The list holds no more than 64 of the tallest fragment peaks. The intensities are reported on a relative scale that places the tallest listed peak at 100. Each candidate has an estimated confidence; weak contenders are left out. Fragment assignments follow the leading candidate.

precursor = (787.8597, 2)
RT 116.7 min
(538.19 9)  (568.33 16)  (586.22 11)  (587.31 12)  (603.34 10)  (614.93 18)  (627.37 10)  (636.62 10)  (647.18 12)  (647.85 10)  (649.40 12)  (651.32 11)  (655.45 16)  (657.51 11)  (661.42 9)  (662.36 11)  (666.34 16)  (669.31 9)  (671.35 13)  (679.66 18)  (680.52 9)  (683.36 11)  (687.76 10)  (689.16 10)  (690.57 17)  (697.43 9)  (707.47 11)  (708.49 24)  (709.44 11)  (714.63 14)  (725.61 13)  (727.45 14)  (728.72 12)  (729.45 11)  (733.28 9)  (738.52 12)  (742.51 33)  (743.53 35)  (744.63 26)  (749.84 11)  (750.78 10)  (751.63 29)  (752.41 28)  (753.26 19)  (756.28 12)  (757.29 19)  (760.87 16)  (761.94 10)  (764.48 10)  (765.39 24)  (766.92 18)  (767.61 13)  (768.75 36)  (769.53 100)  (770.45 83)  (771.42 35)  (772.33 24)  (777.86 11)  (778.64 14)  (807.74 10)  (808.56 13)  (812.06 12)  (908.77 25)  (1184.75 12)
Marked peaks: none made
Candidate sequences: none found
Measured neutral mass: 1573.705 Da

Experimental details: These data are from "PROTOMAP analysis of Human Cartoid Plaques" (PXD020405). Organism of origin: Homo sapiens. Experimental condition: material: carotid atherosclerotic plaque tissue; clinical group: carotid atherosclerosis; method: SDS-PAGE in-gel tryptic digest, label-free LC-MS/MS; fraction: gel band 20. The proteins were cleaved with trypsin. For these spectra the fragmentation method was CID. Low-resolution MS/MS; allow 0.5 m/z on fragment masses.